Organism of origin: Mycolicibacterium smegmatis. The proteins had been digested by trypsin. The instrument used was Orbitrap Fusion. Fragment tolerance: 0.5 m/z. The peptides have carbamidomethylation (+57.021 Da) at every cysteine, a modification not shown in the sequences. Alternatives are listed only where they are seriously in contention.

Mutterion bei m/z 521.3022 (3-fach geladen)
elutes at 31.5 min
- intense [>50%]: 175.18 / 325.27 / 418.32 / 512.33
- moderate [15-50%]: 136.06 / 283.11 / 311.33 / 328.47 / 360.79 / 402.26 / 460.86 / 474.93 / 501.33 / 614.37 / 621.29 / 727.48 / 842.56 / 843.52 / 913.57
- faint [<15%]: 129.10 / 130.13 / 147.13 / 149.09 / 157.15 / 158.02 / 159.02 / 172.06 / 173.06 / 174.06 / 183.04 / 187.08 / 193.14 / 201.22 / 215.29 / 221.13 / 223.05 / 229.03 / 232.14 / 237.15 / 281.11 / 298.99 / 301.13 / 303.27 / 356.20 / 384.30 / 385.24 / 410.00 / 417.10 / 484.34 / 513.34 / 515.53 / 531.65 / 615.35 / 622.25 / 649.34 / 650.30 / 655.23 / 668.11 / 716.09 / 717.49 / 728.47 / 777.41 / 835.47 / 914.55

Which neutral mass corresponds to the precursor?
It comes to 1560.885 Da, via (m/z − 1.00728) × 3.

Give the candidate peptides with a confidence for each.
HIERIAEARIPTR, 0.95

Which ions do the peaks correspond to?
325.27 -> b5^2, 175.18 -> y1, 842.56 -> y7, 360.79 -> b6^2, 913.57 -> y8, 460.86 -> b8^2, 843.52 -> y7 M+1, 515.53 -> prec-H2O^3, 649.34 -> b5, 914.55 -> y8 M+1, 356.20 -> y3-NH3, 157.15 -> y1-H2O, 650.30 -> b5 M+1

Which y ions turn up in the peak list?
y1, y7 and y8.

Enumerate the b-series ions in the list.
b5, b6 and b8.

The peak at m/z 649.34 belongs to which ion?
It is b5 at m/z 649.34: the first 5 residues (HIERI), charge 1+.